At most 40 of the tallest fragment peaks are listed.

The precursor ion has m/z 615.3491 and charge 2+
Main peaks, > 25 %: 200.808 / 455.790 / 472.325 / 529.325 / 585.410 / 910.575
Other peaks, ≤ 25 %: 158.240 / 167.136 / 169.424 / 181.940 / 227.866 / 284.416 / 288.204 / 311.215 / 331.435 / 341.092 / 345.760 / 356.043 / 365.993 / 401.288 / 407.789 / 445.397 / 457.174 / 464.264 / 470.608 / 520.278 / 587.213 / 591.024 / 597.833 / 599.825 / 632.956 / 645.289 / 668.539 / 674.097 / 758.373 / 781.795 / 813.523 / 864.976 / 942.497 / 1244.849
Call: GDFPDILALLR
Confidence: very strong
Competing matches: none
PTMs: none; Monoisotopic mass: 1228.6816 Da; Precursor error: +1.7 ppm; Backbone bonds with an ion: 7 of 10; Termini: one end was not made by the enzyme; Order not shown by the fragments: G1-D2, D5-I6, L10-R11
Peaks accounted for: {"y8": 910.575, "y8 2+": 455.790, "y9 2+": 529.325, "y4": 472.325, "y5": 585.410, "b7": 758.373, "y3": 401.288, "b6": 645.289, "b9": 942.497, "y2": 288.204, "y7": 813.523}

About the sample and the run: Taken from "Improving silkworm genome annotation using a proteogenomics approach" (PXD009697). Sample origin: Bombyx mori. The proteins underwent trypsin digestion. The peptides were measured on LTQ Orbitrap.